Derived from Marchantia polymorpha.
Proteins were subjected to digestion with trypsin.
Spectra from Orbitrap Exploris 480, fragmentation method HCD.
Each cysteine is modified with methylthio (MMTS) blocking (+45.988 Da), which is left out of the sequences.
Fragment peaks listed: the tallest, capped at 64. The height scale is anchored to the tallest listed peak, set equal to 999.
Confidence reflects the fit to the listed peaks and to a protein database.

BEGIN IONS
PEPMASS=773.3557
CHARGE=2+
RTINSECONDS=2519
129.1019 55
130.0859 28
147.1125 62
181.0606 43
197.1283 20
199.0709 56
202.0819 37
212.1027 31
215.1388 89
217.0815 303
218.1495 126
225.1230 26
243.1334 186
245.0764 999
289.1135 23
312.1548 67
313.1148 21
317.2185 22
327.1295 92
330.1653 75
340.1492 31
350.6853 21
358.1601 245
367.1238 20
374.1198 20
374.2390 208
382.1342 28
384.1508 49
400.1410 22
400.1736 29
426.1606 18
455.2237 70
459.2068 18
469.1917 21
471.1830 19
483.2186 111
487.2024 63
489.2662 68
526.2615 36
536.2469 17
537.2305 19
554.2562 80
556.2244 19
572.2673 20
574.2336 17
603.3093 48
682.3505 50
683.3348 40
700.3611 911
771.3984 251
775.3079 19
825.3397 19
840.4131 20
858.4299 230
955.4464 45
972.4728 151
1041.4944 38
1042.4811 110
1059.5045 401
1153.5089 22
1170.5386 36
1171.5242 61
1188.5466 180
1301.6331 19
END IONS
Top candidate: DELESNSAPNDGVAK
Confidence: 99%
Modifications: none; Theoretical neutral mass: 1544.6954 Da; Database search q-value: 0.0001; Protein: Uncharacterized protein (AXG93_163s1270, A0A176VCA7); Protein positions: 918-932; Neutral mass: 1544.697 Da; Stretches of unproven order: D1-E2
Peak identities:
147.1125	y1+
218.1495	y2+
317.2185	y3+
374.2390	y4+
489.2662	y5+
603.3093	y6+
700.3611	y7+
350.6853	y7++
771.3984	y8+
858.4299	y9+
972.4728	y10+
1059.5045	y11+
1188.5466	y12+
1301.6331	y13+
245.0764	b2+
358.1601	b3+
487.2024	b4+
574.2336	b5+
775.3079	b7+
129.1019	y1-H2O+
130.0859	y1-NH3+
682.3505	y7-H2O+
683.3348	y7-NH3+
840.4131	y9-H2O+
955.4464	y10-NH3+
1041.4944	y11-H2O+
1042.4811	y11-NH3+
1170.5386	y12-H2O+
1171.5242	y12-NH3+
340.1492	b3-H2O+
469.1917	b4-H2O+
556.2244	b5-H2O+
217.0815	a2+
330.1653	a3+
459.2068	a4+
202.0819	int. SN
212.1027	int. PN
215.1388	int. EL-CO
225.1230	int. EL-H2O
243.1334	int. EL
289.1135	int. SNS
327.1295	int. PND
384.1508	int. PNDG
483.2186	int. PNDGV
554.2562	int. PNDGVA